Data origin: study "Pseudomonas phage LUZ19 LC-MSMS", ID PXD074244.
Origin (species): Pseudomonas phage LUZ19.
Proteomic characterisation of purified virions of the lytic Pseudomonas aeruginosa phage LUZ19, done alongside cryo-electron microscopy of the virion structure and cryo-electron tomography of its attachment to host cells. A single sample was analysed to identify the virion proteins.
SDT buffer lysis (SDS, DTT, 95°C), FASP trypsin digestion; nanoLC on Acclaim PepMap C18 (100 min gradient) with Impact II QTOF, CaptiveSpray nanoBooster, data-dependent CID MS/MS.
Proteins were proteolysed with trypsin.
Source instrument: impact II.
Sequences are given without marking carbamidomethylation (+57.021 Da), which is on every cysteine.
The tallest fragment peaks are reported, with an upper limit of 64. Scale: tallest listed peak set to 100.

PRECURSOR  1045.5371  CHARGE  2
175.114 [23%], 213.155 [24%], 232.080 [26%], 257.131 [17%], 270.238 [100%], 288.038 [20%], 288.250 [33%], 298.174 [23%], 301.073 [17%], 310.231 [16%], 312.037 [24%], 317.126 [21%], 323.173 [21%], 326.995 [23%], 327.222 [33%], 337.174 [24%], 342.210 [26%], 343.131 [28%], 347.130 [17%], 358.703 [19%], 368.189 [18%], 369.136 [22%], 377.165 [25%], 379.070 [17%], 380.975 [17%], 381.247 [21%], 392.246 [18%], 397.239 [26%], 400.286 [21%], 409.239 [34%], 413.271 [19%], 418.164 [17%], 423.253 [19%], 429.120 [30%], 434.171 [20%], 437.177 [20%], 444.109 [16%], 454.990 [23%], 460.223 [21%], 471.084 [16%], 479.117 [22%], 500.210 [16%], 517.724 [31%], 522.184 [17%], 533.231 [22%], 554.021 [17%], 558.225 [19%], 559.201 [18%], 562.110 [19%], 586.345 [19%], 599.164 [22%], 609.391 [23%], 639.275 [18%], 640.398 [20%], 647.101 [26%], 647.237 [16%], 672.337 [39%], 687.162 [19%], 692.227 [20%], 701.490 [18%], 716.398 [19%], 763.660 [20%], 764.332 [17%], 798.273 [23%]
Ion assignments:
298.174,b3
397.239,b4
672.337,y5
Candidate: SPLVAGLMSAGSLYASQYFK (confidence 0.60); or another sequence or form (confidence 0.40)
Measured neutral mass: 2089.060 Da